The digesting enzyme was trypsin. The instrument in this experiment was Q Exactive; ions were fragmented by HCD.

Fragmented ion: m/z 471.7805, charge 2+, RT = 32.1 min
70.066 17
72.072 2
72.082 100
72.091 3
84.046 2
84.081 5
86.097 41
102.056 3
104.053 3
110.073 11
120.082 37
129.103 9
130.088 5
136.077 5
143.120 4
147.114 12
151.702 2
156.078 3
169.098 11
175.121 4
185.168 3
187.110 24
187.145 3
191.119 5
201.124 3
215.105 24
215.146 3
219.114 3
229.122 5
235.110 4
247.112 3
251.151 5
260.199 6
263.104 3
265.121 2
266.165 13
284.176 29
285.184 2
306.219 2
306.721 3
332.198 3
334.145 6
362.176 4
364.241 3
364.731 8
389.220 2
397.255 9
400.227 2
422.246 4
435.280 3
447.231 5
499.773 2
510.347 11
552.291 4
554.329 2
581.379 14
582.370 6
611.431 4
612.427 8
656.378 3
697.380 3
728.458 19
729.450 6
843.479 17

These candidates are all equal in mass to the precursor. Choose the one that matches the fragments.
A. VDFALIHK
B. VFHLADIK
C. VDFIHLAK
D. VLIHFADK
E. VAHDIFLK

VDFALIHK, labeled A. Matched ions (b and y): 11 for A, 4 for B, 8 for C, 3 for D and 4 for E.

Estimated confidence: confident
Annotation: 147.114 y1; 284.176 y2; 397.255 y3; 510.347 y4; 581.379 y5; 728.458 y6; 364.731 y6++; 843.479 y7; 422.246 y7++; 215.105 b2; 362.176 b3; 129.103 y1-H2O; 130.088 y1-NH3; 266.165 y2-H2O; 187.110 a2; 191.119 internal FA-CO; 219.114 internal FA; 235.110 internal DF-CO; 251.151 internal IH; 263.104 internal DF; 334.145 internal DFA; 364.241 internal LIH; 435.280 internal ALIH; 447.231 internal DFAL; 72.082 imm. V; 84.081 imm. K-NH3; 86.097 imm. L/I; 110.073 imm. H; 120.082 imm. F